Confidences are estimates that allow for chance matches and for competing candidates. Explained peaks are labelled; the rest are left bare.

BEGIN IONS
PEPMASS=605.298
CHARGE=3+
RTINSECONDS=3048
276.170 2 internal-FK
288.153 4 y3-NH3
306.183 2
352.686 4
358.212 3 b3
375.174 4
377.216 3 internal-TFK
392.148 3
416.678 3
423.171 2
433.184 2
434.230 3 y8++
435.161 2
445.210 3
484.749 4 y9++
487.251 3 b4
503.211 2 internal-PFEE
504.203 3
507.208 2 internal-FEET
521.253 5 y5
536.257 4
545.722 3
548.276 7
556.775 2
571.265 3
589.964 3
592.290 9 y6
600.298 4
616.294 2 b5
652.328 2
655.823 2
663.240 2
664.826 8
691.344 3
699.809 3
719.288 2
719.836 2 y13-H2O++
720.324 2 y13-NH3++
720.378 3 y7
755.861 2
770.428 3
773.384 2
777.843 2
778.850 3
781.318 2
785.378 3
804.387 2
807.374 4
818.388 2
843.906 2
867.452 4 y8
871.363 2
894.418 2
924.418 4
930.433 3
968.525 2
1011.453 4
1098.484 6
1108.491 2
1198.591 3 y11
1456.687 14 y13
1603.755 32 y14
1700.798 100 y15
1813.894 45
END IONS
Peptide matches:
1. LPFEETETFKATDASK	0.99
Mods: none; Calculated mass: 1812.8782 Da; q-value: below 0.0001; Protein: Predicted metalloprotease, contains C-terminal PDZ domain (SAMN05444388_105107, A0A1M5NS18); Location: 592-607; Organism: Flavobacterium johnsoniae; Neutral mass: 1812.872 Da; Order taken from the database: T6-E7, T12-K16
Probably co-isolated: ISSFDNFEPR [z=2] - y4 548.276, y7 924.418, y8 1011.453, y9 1098.484

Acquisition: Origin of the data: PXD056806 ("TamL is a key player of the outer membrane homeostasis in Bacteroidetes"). The sample was obtained from Flavobacterium johnsoniae. Experimental condition: medium: CYE medium. Protease used: trypsin. The spectra were recorded on timsTOF Pro.